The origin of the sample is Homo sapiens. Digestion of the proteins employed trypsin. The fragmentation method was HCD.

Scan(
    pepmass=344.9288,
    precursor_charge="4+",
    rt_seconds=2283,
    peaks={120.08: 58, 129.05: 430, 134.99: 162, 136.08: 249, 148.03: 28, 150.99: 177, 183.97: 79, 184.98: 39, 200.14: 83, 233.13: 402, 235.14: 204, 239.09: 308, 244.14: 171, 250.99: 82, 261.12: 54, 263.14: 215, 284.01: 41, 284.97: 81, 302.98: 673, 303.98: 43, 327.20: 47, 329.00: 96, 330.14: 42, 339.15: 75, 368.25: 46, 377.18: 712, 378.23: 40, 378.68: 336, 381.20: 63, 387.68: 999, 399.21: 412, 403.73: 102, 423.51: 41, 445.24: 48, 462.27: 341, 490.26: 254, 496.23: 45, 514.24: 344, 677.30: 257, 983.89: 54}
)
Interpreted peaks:
m/z 399.21: y3
m/z 514.24: y4
m/z 677.30: y5
m/z 339.15: y5(2+)
m/z 387.68: y6(2+)
m/z 263.14: b2
m/z 377.18: b3
m/z 490.26: b4
m/z 244.14: y2-H2O
m/z 381.20: y3-H2O
m/z 330.14: y5-H2O(2+)
m/z 378.68: y6-H2O(2+)
m/z 235.14: a2
m/z 462.27: a4
m/z 233.13: int PY-CO
m/z 261.12: int PY
m/z 327.20: int VNI
m/z 136.08: Y immonium
Best candidate: YVNILPYDHSR
Posterior probability: 99%
Other candidates: n/a
Chemical formula: C63H93N17O18
Mass error: -1.7 ppm
Bonds covered: 7 of 10
Source protein: Receptor-type tyrosine-protein phosphatase alpha (PTPRA, P18433)
Residues: 271-281
Measured neutral mass: 1375.686 Da
Residues whose order the peaks leave open: Y1-V2, H9-R11